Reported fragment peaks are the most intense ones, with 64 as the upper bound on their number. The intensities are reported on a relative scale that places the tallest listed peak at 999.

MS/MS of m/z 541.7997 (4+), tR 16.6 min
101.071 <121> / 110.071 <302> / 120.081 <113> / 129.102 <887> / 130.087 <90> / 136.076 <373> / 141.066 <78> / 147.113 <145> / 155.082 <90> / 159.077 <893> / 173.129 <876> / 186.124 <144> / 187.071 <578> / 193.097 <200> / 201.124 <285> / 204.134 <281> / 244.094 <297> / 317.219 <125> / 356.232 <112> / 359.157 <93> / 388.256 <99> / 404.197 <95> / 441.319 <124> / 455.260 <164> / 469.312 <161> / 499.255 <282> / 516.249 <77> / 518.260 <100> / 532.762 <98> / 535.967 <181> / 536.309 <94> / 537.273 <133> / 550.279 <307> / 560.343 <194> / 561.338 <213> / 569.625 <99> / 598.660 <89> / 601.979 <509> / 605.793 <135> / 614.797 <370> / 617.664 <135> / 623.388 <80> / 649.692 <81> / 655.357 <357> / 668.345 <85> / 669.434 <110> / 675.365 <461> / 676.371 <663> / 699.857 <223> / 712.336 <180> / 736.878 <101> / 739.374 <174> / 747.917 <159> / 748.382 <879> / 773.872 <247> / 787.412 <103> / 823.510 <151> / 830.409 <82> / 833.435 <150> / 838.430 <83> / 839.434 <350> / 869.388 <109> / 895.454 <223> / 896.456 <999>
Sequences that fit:
1. TVIGKGIPGIEGTTKGHGEGGAK (confidence 0.99)
Molecular formula: C93H158N28O31
Calculated monoisotopic mass: 2163.1648 Da
Error: +2.3 ppm
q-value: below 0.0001
Protein match: Transketolase (Amuc_0530, B2UNZ8)
Protein positions: 257-279
Neutral mass: 2163.170 Da
Stretches of unproven order: T1-V2, G6-I7, G12-K15, G16-H17, G18-G21
Peak annotations:
101.071 <121> = ? / 110.071 <302> = imm H / 120.081 <113> = ? / 129.102 <887> = y1-H2O / 130.087 <90> = y1-NH3 / 136.076 <373> = ? / 141.066 <78> = ? / 147.113 <145> = y1 / 155.082 <90> = ? / 159.077 <893> = ? / 173.129 <876> = a2 / 186.124 <144> = ? / 187.071 <578> = ? / 193.097 <200> = ? / 201.124 <285> = b2 / 204.134 <281> = ? / 244.094 <297> = ? / 317.219 <125> = ? / 356.232 <112> = int IGKG / 359.157 <93> = ? / 388.256 <99> = ? / 404.197 <95> = ? / 441.319 <124> = ? / 455.260 <164> = ? / 469.312 <161> = ? / 499.255 <282> = y16+++ / 516.249 <77> = ? / 518.260 <100> = y6 / 532.762 <98> = ? / 535.967 <181> = ? / 536.309 <94> = ? / 537.273 <133> = ? / 550.279 <307> = y12++ / 560.343 <194> = ? / 561.338 <213> = ? / 569.625 <99> = ? / 598.660 <89> = y19+++ / 601.979 <509> = ? / 605.793 <135> = y13-H2O++ / 614.797 <370> = y13++ / 617.664 <135> = y20+++ / 623.388 <80> = ? / 649.692 <81> = b21+++ / 655.357 <357> = y21+++ / 668.345 <85> = ? / 669.434 <110> = b7 / 675.365 <461> = ? / 676.371 <663> = ? / 699.857 <223> = y15++ / 712.336 <180> = y8 / 736.878 <101> = ? / 739.374 <174> = y16-H2O++ / 747.917 <159> = ? / 748.382 <879> = y16++ / 773.872 <247> = ? / 787.412 <103> = ? / 823.510 <151> = b9 / 830.409 <82> = ? / 833.435 <150> = y18++ / 838.430 <83> = ? / 839.434 <350> = ? / 869.388 <109> = ? / 895.454 <223> = ? / 896.456 <999> = ?
Looks chimeric with: DAGYDTAAIGK/2 at m/z 541.26, with 187.07 = b2, 204.13 = y2, 244.09 = b3, 317.22 = y3, 388.26 = y4, 560.34 = y6, 675.37 = y7, 838.43 = y8, 895.45 = y9

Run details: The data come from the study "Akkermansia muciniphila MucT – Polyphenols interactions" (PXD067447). Source organism: Akkermansia muciniphila ATCC BAA-835. Sample details: strain: MucT (ATCC BAA-835); material: cells; medium: basal medium; treatment: vehicle control; time: 12 h. The digest was prepared with trypsin. MS2 spectra: HCD, acquired on Orbitrap Exploris 480.